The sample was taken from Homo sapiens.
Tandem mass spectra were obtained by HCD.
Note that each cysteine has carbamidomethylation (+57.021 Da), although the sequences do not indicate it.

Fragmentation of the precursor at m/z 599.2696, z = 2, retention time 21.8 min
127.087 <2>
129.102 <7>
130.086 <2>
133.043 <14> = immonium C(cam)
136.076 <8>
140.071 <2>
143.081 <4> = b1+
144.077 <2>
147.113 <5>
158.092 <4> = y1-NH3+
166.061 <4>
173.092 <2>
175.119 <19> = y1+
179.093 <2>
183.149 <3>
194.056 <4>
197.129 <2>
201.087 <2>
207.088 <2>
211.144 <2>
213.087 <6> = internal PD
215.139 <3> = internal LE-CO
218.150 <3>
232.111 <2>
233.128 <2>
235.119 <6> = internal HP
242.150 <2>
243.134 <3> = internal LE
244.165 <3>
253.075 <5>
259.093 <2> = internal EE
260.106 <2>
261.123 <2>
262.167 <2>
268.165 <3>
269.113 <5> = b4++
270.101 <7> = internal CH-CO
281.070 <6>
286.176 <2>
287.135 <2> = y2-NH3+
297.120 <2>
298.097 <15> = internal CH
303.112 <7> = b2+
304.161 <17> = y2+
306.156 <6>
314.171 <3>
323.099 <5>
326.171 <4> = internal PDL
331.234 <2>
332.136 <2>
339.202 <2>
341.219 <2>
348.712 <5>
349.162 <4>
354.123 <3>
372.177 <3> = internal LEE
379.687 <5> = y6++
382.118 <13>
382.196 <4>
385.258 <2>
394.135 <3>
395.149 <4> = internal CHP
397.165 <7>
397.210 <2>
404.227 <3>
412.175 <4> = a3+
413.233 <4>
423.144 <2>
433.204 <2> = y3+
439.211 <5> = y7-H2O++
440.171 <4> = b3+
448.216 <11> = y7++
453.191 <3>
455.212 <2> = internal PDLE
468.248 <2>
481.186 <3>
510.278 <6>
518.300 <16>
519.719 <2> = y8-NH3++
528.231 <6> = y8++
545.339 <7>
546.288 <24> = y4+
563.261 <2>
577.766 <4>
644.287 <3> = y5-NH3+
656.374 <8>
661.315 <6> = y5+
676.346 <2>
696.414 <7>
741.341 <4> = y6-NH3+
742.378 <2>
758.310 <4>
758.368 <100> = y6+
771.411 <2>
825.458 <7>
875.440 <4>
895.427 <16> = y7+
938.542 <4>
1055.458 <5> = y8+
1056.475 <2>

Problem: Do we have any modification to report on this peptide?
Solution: Yes. Modification(s): carbamylation on the N-terminus.

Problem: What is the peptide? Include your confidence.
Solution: (+43.01)-VCHPDLEER - high, 99%

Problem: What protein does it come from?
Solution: Tether containing UBX domain for GLUT4 (ASPSCR1, Q9BZE9), residues 324 to 332.

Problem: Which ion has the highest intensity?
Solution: The signal at m/z 758.368 corresponds to y6+, namely the last 6 residues (PDLEER), charge 1+.